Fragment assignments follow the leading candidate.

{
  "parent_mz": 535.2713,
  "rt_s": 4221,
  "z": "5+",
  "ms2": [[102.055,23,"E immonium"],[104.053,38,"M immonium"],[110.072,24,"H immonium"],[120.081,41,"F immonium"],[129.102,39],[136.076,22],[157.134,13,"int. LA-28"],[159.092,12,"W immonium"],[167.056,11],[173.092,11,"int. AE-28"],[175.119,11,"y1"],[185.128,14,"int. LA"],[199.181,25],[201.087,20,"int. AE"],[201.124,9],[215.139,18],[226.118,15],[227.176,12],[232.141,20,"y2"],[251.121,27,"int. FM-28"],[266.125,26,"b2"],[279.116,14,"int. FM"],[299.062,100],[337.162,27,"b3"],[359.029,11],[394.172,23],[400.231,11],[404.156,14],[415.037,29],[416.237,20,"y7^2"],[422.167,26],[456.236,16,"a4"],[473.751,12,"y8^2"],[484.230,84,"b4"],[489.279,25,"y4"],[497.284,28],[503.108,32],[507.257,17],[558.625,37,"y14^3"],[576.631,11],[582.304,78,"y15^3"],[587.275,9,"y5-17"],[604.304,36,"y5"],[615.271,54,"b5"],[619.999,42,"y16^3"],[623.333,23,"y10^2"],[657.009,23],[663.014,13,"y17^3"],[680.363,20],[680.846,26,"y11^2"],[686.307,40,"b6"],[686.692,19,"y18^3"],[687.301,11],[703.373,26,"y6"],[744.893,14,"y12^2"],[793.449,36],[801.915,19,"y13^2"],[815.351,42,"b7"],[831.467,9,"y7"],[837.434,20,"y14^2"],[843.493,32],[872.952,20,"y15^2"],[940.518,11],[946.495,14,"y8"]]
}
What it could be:
1. HQAFMAELAANKDWLDKVDKEGR: secure
Modifications: none
Elemental formula: C117H182N34O36S
Theoretical neutral mass: 2671.3177 Da
Error: +0.9 ppm
Share of listed intensity explained: 64%
Source protein: Spectrin beta chain, non-erythrocytic 2 (SPTBN2, O15020)
Species: Homo sapiens
Measured neutral mass: 2671.320 Da
Residues whose order the peaks leave open: H1-Q2, W14-L15, K20-E21

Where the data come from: The sample derives from Homo sapiens. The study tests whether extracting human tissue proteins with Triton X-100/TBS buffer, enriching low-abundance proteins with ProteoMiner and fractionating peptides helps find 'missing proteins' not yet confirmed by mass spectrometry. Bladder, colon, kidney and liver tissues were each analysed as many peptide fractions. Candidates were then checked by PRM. The sample: material: kidney tissue; method: LC-MS/MS, Q Exactive HF. Digestion: trypsin. These are HCD spectra.